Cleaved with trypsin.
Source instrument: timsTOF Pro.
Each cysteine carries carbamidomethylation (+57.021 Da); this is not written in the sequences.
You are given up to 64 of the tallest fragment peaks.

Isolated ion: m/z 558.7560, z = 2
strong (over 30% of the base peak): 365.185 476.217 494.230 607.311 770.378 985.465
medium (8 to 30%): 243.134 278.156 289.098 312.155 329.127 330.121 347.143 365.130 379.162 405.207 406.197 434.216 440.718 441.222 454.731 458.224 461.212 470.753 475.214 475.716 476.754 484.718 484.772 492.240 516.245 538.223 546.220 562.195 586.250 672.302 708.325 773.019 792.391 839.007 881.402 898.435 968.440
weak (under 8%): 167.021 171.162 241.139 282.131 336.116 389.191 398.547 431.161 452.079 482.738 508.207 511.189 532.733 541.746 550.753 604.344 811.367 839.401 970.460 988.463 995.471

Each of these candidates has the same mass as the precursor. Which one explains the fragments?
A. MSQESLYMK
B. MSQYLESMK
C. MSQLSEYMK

MSQYLESMK, candidate B. How many b and y ions does each candidate match? 6 for A, 8 for B and 6 for C.

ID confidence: 99%
Matched peaks:
m/z 770.38: y6
m/z 607.31: y5
m/z 985.47: y8
m/z 365.19: y3
m/z 494.23: y4
m/z 476.22: y4-H2O
m/z 881.40: y7-NH3
m/z 898.44: y7
m/z 379.16: SQY internal
m/z 484.72: y8-NH3++
m/z 329.13: b3-H2O
m/z 968.44: y8-NH3
m/z 440.72: y7-H2O++
m/z 347.14: b3
m/z 278.16: y2
m/z 243.13: LE internal
m/z 406.20: YLE internal